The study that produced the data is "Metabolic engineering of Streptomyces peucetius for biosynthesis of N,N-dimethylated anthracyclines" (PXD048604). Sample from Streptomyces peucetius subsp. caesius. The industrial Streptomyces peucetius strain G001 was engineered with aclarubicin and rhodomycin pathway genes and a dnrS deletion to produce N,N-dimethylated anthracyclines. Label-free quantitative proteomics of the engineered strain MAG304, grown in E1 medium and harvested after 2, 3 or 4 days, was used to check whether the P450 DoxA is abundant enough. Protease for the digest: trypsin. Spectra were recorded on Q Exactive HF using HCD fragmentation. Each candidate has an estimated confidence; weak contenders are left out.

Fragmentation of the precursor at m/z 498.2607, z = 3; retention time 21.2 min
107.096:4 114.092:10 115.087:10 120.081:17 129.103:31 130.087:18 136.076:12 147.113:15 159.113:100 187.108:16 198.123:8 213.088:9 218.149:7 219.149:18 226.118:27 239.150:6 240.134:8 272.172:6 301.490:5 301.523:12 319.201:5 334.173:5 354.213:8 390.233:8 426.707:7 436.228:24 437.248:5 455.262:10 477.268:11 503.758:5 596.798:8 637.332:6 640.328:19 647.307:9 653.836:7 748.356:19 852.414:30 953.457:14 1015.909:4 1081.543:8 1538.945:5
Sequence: SVPQKTPDYSATAK
Probability: 99%
PTMs: none; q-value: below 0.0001; Measured neutral mass: 1491.760 Da; Stretches of unproven order: S1-V2, P3-Q4, P7-D8
Ion assignments:
107.096 4 n/a
114.092 10 n/a
115.087 10 n/a
120.081 17 n/a
129.103 31 y1-H2O
130.087 18 y1-NH3
136.076 12 immonium Y
147.113 15 y1
159.113 100 a2
187.108 16 b2
198.123 8 PQ-CO internal
213.088 9 PD internal
218.149 7 y2
219.149 18 n/a
226.118 27 PQ internal
239.150 6 n/a
240.134 8 n/a
272.172 6 n/a
301.490 5 n/a
301.523 12 n/a
319.201 5 y3
334.173 5 n/a
354.213 8 PQK internal
390.233 8 y4
426.707 7 y8^2
436.228 24 y12^3
437.248 5 n/a
455.262 10 PQKT internal
477.268 11 y5
503.758 5 n/a
596.798 8 y11-NH3^2
637.332 6 n/a
640.328 19 y6
647.307 9 n/a
653.836 7 y12^2
748.356 19 n/a
852.414 30 y8
953.457 14 y9
1015.909 4 n/a
1081.543 8 y10
1538.945 5 n/a